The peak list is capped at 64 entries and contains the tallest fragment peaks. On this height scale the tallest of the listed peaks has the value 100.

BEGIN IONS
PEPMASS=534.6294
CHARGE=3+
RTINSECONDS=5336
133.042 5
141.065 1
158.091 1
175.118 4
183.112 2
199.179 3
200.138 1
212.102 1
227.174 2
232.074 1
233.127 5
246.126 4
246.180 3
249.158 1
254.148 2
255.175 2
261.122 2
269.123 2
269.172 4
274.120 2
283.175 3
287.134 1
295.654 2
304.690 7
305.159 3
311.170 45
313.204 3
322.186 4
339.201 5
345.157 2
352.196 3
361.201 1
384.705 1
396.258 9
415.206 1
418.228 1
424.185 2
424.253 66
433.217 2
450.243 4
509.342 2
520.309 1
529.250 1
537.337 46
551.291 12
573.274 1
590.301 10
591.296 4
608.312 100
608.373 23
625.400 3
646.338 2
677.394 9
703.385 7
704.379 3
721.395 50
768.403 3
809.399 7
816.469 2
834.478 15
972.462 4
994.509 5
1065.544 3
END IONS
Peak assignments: y1+ 175.118, y2+ 322.186, y3+ 450.243, y4+ 551.291, y5+ 608.312, y6+ 721.395, y6++ 361.201, y7+ 834.478, y8+ 994.509, y9+ 1065.544, b2+ 183.112, b3+ 311.170, b4+ 424.253, b5+ 537.337, b6+ 608.373, b7+ 768.403, y1-NH3+ 158.091, y2-NH3+ 305.159, y3-NH3+ 433.217, y5-H2O+ 590.301, y5-H2O++ 295.654, y6-H2O+ 703.385, y6-H2O++ 352.196, y7-H2O+ 816.469, b5-NH3+ 520.309, a3+ 283.175, a4+ 396.258, a5+ 509.342, internal-LL-CO 199.179, internal-LL 227.174, internal-AC[+57.0215] 232.074, internal-C[+57.0215]L-CO 246.126, internal-GTQ-H2O 269.123, internal-C[+57.0215]L 274.120, internal-GTQ 287.134, internal-LAC[+57.0215] 345.157, immonium C(cam) 133.042
Best match: [+26.0157]-VGQLLAC[+57.0215]LIGTQFR
Est. probability: 90%
Mods: an acetaldehyde adduct on the N-terminus and carbamidomethylation on C7; Theoretical neutral mass: 1600.8759 Da; Share of listed intensity explained: 85%; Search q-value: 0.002; Protein match: Myeloperoxidase (Mpo, P11247)

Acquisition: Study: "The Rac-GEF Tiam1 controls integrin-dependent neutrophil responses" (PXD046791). The sample comes from Mus musculus. Sample conditions: material: neutrophils; treatment: fMLP; bait GST-Rac1-G15A; extract: GST-Rac1-G15A pull-down, high-pH reversed-phase fractions. Proteins were cut into peptides with trypsin. Setup: Orbitrap Fusion Lumos, HCD.